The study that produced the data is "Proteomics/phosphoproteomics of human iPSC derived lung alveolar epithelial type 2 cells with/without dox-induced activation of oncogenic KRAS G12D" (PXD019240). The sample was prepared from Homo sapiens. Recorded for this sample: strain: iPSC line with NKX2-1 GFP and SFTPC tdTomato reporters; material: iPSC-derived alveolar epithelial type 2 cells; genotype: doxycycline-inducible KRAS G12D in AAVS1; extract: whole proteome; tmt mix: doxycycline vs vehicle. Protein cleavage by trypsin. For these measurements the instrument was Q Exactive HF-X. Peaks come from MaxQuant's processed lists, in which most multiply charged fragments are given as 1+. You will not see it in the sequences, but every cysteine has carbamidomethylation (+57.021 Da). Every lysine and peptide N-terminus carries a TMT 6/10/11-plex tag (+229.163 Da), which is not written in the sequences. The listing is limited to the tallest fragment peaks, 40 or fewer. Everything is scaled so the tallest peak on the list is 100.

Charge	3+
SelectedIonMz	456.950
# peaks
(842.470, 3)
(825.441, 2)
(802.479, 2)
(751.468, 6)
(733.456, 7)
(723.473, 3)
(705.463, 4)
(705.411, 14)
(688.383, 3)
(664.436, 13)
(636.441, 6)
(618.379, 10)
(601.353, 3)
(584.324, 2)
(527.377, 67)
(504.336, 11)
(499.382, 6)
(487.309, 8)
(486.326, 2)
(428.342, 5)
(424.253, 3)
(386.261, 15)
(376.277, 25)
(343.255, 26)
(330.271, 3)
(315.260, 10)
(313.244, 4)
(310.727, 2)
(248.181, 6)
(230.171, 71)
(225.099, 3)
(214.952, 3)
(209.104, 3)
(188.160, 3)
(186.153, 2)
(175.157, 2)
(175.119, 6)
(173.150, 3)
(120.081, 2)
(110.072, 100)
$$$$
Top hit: IIAHSNQK
Confidence in the match: 99%
PTMs: only the fixed ones
Theoretical neutral mass: 1367.8291 Da
Backbone bonds with an ion: 6 of 7
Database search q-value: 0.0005
Species: Homo sapiens
Interpreted peaks: immonium H at 110.072, intact tag at 230.171, b3 at 527.377, b1 at 343.255, y1 at 376.277, y4 at 705.411, b4 at 664.436, y2 at 504.336, a1 at 315.260, y3 at 618.379, y2-NH3 at 487.309, b5-H2O at 733.456, a3 at 499.382, a4 at 636.441, b5 at 751.468, a2 at 428.342, a5 at 723.473, y5 at 842.470, internal AH at 209.104, y3-NH3 at 601.353, b6-H2O²⁺ at 424.253, internal HS at 225.099, y4-NH3 at 688.383, y2-H2O at 486.326, y5-NH3 at 825.441